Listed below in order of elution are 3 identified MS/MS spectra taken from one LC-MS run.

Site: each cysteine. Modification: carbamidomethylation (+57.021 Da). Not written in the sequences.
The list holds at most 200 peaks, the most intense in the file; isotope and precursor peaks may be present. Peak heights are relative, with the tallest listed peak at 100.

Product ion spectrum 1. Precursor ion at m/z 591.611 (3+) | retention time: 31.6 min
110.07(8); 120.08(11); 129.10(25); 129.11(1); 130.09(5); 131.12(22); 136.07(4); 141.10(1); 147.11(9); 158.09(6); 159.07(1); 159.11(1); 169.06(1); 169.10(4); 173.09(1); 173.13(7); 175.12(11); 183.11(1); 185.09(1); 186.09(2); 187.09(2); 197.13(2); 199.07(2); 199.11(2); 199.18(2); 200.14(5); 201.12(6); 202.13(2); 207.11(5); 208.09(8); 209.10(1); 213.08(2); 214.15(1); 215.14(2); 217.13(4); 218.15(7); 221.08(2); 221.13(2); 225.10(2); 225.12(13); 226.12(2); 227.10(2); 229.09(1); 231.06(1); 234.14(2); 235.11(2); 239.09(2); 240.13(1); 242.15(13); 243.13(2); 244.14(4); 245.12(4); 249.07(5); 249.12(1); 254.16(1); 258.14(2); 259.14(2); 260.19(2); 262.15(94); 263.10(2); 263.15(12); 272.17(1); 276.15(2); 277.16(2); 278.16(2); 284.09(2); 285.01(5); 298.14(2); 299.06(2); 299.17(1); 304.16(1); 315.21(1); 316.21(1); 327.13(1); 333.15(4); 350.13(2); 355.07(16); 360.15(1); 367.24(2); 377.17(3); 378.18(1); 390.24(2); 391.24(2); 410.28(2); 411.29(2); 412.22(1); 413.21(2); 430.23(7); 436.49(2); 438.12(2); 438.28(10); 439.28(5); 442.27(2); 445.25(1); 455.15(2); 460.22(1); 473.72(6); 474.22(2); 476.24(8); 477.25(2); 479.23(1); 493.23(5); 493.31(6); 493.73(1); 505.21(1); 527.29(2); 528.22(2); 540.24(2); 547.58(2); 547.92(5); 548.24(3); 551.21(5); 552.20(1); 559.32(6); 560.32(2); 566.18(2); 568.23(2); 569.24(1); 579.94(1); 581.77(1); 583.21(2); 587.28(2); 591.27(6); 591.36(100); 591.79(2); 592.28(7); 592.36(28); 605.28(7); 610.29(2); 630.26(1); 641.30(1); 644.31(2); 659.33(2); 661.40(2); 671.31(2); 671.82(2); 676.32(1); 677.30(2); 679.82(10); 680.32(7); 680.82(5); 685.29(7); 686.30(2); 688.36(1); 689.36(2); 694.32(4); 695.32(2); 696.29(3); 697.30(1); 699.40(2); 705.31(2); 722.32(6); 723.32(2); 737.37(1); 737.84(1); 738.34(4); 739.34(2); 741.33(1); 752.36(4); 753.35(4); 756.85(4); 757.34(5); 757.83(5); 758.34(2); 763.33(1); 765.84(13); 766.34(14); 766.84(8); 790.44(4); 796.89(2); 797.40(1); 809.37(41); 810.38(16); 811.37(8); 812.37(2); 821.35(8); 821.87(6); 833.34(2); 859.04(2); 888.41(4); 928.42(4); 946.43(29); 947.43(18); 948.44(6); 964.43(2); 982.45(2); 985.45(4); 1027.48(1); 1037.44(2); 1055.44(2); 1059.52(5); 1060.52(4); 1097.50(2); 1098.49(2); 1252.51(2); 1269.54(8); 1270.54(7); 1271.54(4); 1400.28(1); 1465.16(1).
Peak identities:
y1 +R: 175.12
y2 +S: 262.15
y3 +D: 377.17
y4 +V: 476.24
y5 +E: 605.28
y6 +F: 752.36
y7 +G: 809.37
y8 +H: 946.43
y8^2+: 473.72
y9 +L: 1059.52
y10^2+ +N: 587.28
y11^2+ +N: 644.31
y12^2+ +A: 679.82
y14^2+ +GD: 765.84
b2 +LQ: 242.15
b3 +G: 299.17
y1-17: 158.09
y2-18: 244.14
y2-17: 245.12
y3-17: 360.15
y8-18: 928.42
y12-17^2+: 671.31
y14-18^2+: 756.85
y14-17^2+: 757.34
y15-17^2+: 821.35
b2-17: 225.12
b7-18: 695.32
b7-17: 696.29
a2: 214.15
internal QG: 186.09
internal NN: 229.09
internal ANNL: 413.21
imm. H: 110.07
imm. F: 120.08
y2 isotope: 263.15
y3 isotope: 378.18
y8^2+ isotope: 474.22
y4 isotope: 477.25
y12^2+ isotope: 680.32
y12^2+ 2nd isotope: 680.82
y6 isotope: 753.35
y14-17^2+ isotope: 757.83
y14-17^2+ 2nd isotope: 758.34
y14^2+ isotope: 766.34
y14^2+ 2nd isotope: 766.84
y7 isotope: 810.38
y7 2nd isotope: 811.37
y8 isotope: 947.43
y8 2nd isotope: 948.44
y9 isotope: 1060.52
Call: LQGDANNLHGFEVDSR selected as M+1
Confidence: strong, 90%
Lower-ranked matches: none
Organism: Homo sapiens

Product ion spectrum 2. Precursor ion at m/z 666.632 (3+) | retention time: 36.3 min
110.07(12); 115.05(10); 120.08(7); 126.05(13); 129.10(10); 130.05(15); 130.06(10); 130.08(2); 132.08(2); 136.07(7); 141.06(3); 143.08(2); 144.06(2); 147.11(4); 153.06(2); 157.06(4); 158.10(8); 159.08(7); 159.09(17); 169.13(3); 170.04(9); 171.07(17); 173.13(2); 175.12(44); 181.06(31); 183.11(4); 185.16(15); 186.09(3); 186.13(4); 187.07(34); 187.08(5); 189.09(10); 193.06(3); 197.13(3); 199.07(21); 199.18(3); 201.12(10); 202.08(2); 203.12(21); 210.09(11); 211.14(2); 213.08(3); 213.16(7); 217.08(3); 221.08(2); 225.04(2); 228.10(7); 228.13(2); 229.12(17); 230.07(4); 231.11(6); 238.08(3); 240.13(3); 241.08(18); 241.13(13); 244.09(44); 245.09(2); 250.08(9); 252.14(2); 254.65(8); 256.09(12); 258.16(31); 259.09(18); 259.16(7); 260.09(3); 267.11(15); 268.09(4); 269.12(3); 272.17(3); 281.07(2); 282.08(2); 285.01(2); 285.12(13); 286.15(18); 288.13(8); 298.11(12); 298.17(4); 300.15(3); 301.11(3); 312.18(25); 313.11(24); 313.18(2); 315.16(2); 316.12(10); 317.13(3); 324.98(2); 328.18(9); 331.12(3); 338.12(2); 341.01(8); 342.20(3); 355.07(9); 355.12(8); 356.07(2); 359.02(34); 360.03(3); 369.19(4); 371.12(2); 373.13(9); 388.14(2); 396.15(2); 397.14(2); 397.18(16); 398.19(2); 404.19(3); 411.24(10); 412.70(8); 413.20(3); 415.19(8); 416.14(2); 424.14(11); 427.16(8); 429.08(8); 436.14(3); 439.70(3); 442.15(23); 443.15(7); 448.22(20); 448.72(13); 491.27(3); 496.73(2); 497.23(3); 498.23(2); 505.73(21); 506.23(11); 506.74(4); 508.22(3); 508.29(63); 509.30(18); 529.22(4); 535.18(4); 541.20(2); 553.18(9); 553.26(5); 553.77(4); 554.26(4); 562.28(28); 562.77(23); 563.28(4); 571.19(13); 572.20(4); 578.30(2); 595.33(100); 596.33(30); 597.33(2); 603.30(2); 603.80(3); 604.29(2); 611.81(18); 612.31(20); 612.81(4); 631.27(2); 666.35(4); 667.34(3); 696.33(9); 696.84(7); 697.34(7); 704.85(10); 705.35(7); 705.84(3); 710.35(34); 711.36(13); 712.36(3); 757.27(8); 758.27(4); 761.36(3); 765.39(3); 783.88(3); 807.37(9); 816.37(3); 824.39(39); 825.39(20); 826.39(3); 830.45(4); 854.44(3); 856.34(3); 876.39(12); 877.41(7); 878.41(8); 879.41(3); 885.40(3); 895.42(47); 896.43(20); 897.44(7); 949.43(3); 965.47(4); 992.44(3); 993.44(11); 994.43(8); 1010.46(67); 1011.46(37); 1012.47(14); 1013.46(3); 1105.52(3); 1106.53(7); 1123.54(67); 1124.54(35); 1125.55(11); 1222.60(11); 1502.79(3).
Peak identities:
y1 +R: 175.12
y2 +H: 312.18
y3 +V: 411.24
y4 +P: 508.29
y4^2+: 254.65
y5 +S: 595.33
y5^2+: 298.17
y6 +D: 710.35
y7 +N: 824.39
y7^2+: 412.70
y8 +A: 895.42
y8^2+: 448.22
y9 +D: 1010.46
y9^2+: 505.73
y10 +L: 1123.54
y10^2+: 562.28
y11 +V: 1222.60
y11^2+: 611.81
y12^2+ +W: 704.85
b2 +ES: 217.08
b4 +GG: 331.12
y4-17: 491.27
y5-17: 578.30
y7-17: 807.37
y7-17^2+: 404.19
y8-17: 878.41
y8-17^2+: 439.70
y9-18: 992.44
y9-17: 993.44
y9-18^2+: 496.73
y10-18: 1105.52
y10-18^2+: 553.26
y11-17^2+: 603.30
y12-17^2+: 696.33
b2-18: 199.07
b3-18: 256.09
b4-18: 313.11
b5-18: 442.15
b6-18: 571.19
b7-18: 757.27
b8-18: 856.34
a2: 189.09
internal GG: 115.05
internal GE-28: 159.08
internal PV-28: 169.13
internal VL-28: 185.16
internal AN: 186.09
internal GE: 187.07
internal PV: 197.13
internal LD-28: 201.12
internal SGG: 202.08
internal VL: 213.16
internal LD: 229.12
internal ND: 230.07
internal EE-18: 241.08
internal GGE: 244.09
internal WV-28: 258.16
internal EE: 259.09
internal WV: 286.15
internal LDA: 300.15
internal DAN: 301.11
internal VLD: 328.18
internal GGEE: 373.13
internal ANDS: 388.14
internal DAND: 416.14
imm. H: 110.07
imm. W: 159.09
internal GGE isotope: 245.09
internal WV-28 isotope: 259.16
internal EE isotope: 260.09
y2 isotope: 313.18
y7^2+ isotope: 413.20
b5-18 isotope: 443.15
y8^2+ isotope: 448.72
y9-18^2+ isotope: 497.23
y9^2+ isotope: 506.23
y9^2+ 2nd isotope: 506.74
y4 isotope: 509.30
y10-18^2+ isotope: 553.77
y10^2+ isotope: 562.77
y10^2+ 2nd isotope: 563.28
b6-18 isotope: 572.20
y5 isotope: 596.33
y5 2nd isotope: 597.33
y11-17^2+ isotope: 603.80
y11^2+ isotope: 612.31
y11^2+ 2nd isotope: 612.81
y12-17^2+ isotope: 696.84
y12-17^2+ 2nd isotope: 697.34
y12^2+ isotope: 705.35
b7-18 isotope: 758.27
y7 isotope: 825.39
y7 2nd isotope: 826.39
y8 isotope: 896.43
y8 2nd isotope: 897.44
y9 isotope: 1011.46
y10-18 isotope: 1106.53
y10 isotope: 1124.54
y10 2nd isotope: 1125.55
Call: ESGGEEWVLDANDSPVHR selected as M+1
Confidence: strong, 90%
Lower-ranked matches: none
Organism: Homo sapiens

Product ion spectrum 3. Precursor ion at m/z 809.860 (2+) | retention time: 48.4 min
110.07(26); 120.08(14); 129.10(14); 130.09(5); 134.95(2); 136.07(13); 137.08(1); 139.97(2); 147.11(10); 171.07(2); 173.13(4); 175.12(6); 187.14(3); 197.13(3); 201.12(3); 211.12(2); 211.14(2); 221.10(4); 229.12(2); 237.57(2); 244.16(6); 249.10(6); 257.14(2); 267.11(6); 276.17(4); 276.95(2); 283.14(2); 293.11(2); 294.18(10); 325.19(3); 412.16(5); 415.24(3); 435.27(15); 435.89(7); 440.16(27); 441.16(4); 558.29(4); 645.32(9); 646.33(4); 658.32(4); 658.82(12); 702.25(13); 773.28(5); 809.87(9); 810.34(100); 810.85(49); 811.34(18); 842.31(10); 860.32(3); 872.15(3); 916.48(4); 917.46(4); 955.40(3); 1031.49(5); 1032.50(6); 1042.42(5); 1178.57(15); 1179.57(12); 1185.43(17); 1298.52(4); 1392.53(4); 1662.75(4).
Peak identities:
y1 +K: 147.11
y2 +F: 294.18
y4 +TY: 558.29
y5 +S: 645.32
y8 +ASL: 916.48
y9 +D: 1031.49
y10 +F: 1178.57
y11^2+ +H: 658.32
y1-18: 129.10
y1-17: 130.09
y2-18: 276.17
imm. H: 110.07
imm. F: 120.08
imm. Y: 136.07
imm. Y isotope: 137.08
y5 isotope: 646.33
y9 isotope: 1032.50
y10 isotope: 1179.57
Call: [+43.0058]-MEHFDASLSTYFK
Confidence: very strong, 99%
Lower-ranked matches: none
Organism: Homo sapiens

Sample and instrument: The analysed material came from Homo sapiens. Proteins were subjected to digestion with trypsin. Fragmentation mode: HCD.